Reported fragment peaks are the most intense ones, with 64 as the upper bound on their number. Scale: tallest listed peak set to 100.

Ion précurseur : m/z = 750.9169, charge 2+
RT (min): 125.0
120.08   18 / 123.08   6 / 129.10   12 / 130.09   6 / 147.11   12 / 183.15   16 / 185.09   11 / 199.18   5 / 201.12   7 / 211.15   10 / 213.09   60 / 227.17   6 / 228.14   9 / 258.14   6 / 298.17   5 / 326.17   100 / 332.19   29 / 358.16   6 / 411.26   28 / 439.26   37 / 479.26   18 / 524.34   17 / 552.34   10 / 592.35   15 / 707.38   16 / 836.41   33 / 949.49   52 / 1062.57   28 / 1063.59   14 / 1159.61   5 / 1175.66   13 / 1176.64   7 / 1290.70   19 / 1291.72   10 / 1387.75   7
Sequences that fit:
1. LPDLLLEDLFGQK, probability 99%
Elemental formula: C70H113N15O21; Monoisotopic mass: 1499.8235 Da; Intensity explained: 87%; Cleavages seen: 11 of 12; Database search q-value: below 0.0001; Taxon: Rattus norvegicus; Precursor neutral mass: 1499.819 Da
Fragment ions:
* 147.11 = y1
* 332.19 = y3
* 479.26 = y4
* 592.35 = y5
* 707.38 = y6
* 836.41 = y7
* 949.49 = y8
* 1062.57 = y9
* 1175.66 = y10
* 1290.70 = y11
* 1387.75 = y12
* 211.15 = b2
* 326.17 = b3
* 439.26 = b4
* 552.34 = b5
* 129.10 = y1-H2O
* 130.09 = y1-NH3
* 258.14 = y2-NH3
* 183.15 = a2
* 298.17 = a3
* 524.34 = a5
* 185.09 = internal PD-CO
* 199.18 = internal LL-CO
* 213.09 = internal PD
* 227.17 = internal LL
* 358.16 = internal LED
* 120.08 = imm. F

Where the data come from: Sample organism: Rattus norvegicus. Digestion of the proteins employed trypsin. Data were collected on Q Exactive.